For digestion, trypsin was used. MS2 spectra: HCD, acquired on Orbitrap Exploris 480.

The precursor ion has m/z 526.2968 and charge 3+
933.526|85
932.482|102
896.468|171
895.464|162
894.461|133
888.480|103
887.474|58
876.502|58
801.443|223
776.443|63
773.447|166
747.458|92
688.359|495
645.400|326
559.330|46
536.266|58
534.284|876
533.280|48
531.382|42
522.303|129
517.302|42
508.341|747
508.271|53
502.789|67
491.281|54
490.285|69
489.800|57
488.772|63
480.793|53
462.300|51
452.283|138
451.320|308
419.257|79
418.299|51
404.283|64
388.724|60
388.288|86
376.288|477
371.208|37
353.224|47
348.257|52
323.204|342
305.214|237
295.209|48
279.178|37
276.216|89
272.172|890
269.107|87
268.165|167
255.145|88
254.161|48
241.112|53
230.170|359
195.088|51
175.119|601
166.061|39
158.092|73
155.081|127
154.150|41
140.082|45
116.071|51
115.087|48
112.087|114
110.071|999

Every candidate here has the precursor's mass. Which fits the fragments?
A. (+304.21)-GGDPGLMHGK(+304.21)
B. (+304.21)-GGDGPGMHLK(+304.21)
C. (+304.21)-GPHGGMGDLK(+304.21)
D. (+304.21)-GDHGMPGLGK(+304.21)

The answer is A, (+304.21)-GGDPGLMHGK(+304.21). Series b and y, matched ions: 12 for A, 5 for B, 2 for C and 2 for D.

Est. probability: 0.99
Annotated peaks: 451.320 y1 | 508.341 y2 | 645.400 y3 | 323.204 y3 2+ | 776.443 y4 | 388.724 y4 2+ | 522.303 y7 2+ | 419.257 b2 | 534.284 b3 | 688.359 b5 | 801.443 b6 | 932.482 b7 | 773.447 a6 | 155.081 int PG | 195.088 int HG | 241.112 int MH-CO | 268.165 int PGL | 269.107 int MH | 536.266 int PGLMH | 110.071 immonium H | 305.214 intact tag